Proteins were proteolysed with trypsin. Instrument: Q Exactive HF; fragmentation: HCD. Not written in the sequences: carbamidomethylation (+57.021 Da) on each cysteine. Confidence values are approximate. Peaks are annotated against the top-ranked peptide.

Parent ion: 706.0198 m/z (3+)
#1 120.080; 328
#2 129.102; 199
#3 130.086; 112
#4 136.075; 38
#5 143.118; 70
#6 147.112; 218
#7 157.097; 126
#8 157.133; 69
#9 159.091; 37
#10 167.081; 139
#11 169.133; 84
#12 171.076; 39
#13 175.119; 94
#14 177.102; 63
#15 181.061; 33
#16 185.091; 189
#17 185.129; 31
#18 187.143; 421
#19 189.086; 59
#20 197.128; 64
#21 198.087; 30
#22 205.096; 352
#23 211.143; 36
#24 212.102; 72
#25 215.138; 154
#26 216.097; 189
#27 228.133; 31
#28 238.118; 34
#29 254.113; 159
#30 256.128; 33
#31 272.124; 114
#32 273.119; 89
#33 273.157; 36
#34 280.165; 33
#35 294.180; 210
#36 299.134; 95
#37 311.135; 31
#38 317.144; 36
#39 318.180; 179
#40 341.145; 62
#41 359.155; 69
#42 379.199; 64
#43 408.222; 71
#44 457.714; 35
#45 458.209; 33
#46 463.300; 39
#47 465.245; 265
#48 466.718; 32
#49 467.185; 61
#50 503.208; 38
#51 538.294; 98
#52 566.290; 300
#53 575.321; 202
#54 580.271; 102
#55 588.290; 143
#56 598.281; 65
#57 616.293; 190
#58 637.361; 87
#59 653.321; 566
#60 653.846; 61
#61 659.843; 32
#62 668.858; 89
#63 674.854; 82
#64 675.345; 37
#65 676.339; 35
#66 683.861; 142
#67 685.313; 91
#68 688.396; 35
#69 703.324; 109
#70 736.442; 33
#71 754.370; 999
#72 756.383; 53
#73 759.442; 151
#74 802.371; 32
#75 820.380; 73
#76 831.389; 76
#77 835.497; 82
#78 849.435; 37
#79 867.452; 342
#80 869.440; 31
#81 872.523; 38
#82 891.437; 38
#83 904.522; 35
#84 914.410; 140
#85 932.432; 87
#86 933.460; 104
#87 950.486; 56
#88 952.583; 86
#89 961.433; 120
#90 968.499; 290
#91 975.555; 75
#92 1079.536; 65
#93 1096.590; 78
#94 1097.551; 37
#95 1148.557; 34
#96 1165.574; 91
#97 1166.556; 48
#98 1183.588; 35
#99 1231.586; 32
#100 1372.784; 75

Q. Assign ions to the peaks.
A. 754.370 (y(7)), 653.321 (y(6)), 187.143 (internal TL-CO), 205.096 (b(2)), 867.452 (y(8)), 120.080 (immonium F), 566.290 (y(5)), 968.499 (y(9)), 465.245 (y(4)), 147.112 (y(1)), 294.180 (y(2)), 129.102 (y(1)-H2O), 185.091 (internal PS), 216.097 (internal SQ), 318.180 (b(3)), 254.113 (internal PSS-H2O), 215.138 (internal TL), 167.081 (internal PS-H2O), 157.097 (internal PS-CO), 272.124 (internal PSS), 130.086 (y(1)-NH3), 933.460 (b(10)), 299.134 (internal SQT-H2O), 1165.574 (y(11)-H2O), 273.119 (internal TGN), 820.380 (b(9)), 408.222 (y(3)), 359.155 (internal PSSS), 1079.536 (y(10)-NH3), 197.128 (internal TL-H2O), 177.102 (a(2)), 189.086 (internal TS), 950.486 (y(9)-H2O), 1166.556 (y(11)-NH3), 171.076 (internal TS-H2O), 503.208 (internal PSSSSG), 849.435 (y(8)-H2O), 317.144 (internal SQT), 211.143 (internal IP), 1183.588 (y(11)), 1148.557 (b(12)), 802.371 (b(9)-H2O), 1231.586 (b(13)-H2O), 198.087 (internal SQ-H2O)

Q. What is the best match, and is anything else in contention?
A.
  FGIPSSSSGLSQTLTSTGNFK | 0.99

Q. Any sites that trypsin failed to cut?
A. The peptide contains none.

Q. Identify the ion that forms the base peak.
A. The ion observed at m/z 754.370 is y(7). It represents the last 7 residues (TSTGNFK), charge 1+.

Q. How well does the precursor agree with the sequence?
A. The deviation from the calculated m/z of 706.0234 is -5.1 ppm.